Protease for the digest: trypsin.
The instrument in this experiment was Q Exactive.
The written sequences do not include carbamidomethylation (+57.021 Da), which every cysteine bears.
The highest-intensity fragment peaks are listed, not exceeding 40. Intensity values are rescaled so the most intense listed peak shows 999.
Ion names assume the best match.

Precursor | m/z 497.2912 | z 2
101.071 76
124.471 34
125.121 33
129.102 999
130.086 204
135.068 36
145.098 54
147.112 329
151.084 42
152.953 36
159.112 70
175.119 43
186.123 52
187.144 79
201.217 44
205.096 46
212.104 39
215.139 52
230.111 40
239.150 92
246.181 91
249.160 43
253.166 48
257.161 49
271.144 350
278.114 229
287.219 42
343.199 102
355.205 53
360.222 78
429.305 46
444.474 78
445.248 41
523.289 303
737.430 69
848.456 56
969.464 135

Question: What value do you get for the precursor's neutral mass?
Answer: With 1.00728 as the proton mass, (m/z − 1.00728) × 2 = 992.568 Da.

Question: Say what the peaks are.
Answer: y1-H2O+ = 129.10, y1+ = 147.11, y4+ = 523.29, y1-NH3+ = 130.09, y3-NH3+ = 343.20, b2-H2O+ = 239.15, y2+ = 246.18, y3+ = 360.22, Imm-Q = 101.07, y7-NH3+ = 848.46, b2+ = 257.16

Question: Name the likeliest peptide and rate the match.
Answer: KQTIYNVK - confident, 99%

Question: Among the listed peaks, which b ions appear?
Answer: b2.